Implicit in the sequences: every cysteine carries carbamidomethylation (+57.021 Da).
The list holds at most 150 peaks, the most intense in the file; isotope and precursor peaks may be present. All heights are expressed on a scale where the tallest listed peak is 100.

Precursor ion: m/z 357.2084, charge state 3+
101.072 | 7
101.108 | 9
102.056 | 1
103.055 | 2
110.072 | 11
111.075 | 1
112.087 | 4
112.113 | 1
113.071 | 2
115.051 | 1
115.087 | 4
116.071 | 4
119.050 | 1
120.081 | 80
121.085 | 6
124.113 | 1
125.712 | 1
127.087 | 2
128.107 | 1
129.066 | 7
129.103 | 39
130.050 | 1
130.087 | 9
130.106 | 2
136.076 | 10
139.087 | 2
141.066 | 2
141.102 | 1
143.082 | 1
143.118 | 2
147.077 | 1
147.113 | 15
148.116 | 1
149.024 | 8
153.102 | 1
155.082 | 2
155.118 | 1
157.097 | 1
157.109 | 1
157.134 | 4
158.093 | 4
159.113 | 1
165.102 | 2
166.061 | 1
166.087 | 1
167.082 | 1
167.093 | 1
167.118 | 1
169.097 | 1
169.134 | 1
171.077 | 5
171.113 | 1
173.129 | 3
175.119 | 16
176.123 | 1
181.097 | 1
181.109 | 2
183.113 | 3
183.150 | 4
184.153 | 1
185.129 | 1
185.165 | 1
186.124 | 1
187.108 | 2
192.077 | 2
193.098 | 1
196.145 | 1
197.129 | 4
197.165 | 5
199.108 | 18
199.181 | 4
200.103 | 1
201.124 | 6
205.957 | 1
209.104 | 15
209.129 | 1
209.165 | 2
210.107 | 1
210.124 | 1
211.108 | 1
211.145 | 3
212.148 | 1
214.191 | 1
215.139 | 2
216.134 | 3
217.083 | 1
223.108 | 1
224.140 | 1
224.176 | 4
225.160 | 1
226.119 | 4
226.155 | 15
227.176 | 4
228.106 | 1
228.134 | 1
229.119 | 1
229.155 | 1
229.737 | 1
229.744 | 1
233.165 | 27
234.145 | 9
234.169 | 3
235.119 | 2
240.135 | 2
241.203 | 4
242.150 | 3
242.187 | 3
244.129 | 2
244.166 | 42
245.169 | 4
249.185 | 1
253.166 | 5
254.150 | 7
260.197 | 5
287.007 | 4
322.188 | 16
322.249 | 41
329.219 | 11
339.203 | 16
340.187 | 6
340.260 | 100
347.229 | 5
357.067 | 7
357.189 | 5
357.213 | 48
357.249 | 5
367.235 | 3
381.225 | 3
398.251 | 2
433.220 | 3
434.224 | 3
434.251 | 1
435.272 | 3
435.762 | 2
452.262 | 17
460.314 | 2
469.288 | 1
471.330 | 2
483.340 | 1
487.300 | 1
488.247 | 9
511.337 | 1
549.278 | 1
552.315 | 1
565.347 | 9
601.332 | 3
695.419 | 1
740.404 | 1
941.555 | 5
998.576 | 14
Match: AGALRLPSER - 90%
Mods: none | Monoisotopic mass: 1068.6040 Da | Taxon: Mus musculus | Order taken from the database: L4-R5, P7-E9
Matched peaks: a2 101.072, imm. E 102.056, imm. R-NH3 112.087, b2 129.066, y1-H2O 157.109, y1-NH3 158.093, y1 175.119, y1 isotope 176.123, b3 200.103, y7 2+ 435.762, b5-NH3 452.262, b5 469.288, y4 488.247, b6-NH3 565.347, y5 601.332, y6-NH3 740.404, y8 941.555, y9 998.576

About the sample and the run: Sampled organism(s): Mus musculus. Enzyme used for proteolysis: trypsin. Spectra from Q Exactive HF. Fragment m/z values are singly charged equivalents where a charge could be assigned, and as recorded otherwise.